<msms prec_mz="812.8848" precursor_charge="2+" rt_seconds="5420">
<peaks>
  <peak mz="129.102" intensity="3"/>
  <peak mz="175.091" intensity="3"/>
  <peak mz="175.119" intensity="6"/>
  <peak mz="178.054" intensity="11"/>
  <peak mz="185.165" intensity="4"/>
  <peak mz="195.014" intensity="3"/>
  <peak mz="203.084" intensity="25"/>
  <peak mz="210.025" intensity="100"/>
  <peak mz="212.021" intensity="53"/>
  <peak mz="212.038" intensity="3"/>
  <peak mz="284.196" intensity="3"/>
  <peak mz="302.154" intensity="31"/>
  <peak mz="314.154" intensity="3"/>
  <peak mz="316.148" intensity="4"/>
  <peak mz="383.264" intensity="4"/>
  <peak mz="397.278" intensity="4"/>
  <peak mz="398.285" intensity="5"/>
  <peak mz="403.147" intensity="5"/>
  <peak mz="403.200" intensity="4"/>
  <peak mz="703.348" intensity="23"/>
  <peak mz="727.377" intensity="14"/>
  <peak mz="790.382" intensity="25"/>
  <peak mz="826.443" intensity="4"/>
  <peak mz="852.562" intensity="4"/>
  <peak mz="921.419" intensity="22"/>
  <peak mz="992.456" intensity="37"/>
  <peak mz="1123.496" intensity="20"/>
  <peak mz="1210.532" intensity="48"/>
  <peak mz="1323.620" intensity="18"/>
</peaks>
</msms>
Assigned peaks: y1+ +R 175.12, y6+ 703.35, y7+ +S 790.38, y8+ +M 921.42, y9+ +A 992.46, y10+ +M 1123.50, y11+ +S 1210.53, y12+ +L 1323.62, b2+ +MA 203.08, b3+ +V 302.15, a2+ 175.09, AVL internal 284.20, LSMA internal 403.20
Peptide call: MAVLSMAMSGQNTQR [99%]
Modifications: none | Formula: C64H113N21O22S3 | Calculated monoisotopic mass: 1623.7531 Da | Bond coverage: 9 of 14 | Protein: Aspartate carbamoyltransferase catalytic subunit (pyrB, Q59653) | Position in protein: 312-326 | Protein's organism: Pseudomonas aeruginosa | Neutral mass: 1623.755 Da | Order not shown by the fragments: M1-A2, G10-Q14

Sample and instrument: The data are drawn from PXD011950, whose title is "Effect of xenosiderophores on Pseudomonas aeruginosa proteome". Organism(s): Pseudomonas aeruginosa PAO1. Sample conditions: strain: PAO1; material: cell lysate; medium: iron-starvation medium. Protease for the digest: trypsin. Note that the instrument was Q Exactive.